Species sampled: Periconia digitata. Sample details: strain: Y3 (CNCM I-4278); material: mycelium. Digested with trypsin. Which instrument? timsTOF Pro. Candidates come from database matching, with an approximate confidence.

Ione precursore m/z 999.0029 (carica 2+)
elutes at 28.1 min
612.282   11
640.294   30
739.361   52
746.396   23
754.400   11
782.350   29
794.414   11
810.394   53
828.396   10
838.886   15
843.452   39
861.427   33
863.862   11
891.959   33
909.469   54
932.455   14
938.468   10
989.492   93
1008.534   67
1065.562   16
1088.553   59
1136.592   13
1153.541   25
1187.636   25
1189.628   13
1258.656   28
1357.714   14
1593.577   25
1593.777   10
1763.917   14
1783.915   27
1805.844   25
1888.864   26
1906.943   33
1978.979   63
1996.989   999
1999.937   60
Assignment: VDPAEQVAVVGADGPAVTSSK [0.99]
PTMs: none; Formula: C85H141N23O32; Error: -10.0 ppm; Species: Periconia digitata; Precursor neutral mass: 1995.991 Da; Residues whose order the peaks leave open: V1-D2, A4-Q6, G14-K21
Annotated peaks: y11 at 989.492; b10 at 1008.534; y12 at 1088.553; b9 at 909.469; b8 at 810.394; b7 at 739.361; y18 2+ at 843.452; y19 2+ at 891.959; y9 at 861.427; b6 at 640.294; y14 at 1258.656; y13 at 1187.636; y8 at 746.396; b11 at 1065.562; y15 at 1357.714; y10 at 932.455; b12 at 1136.592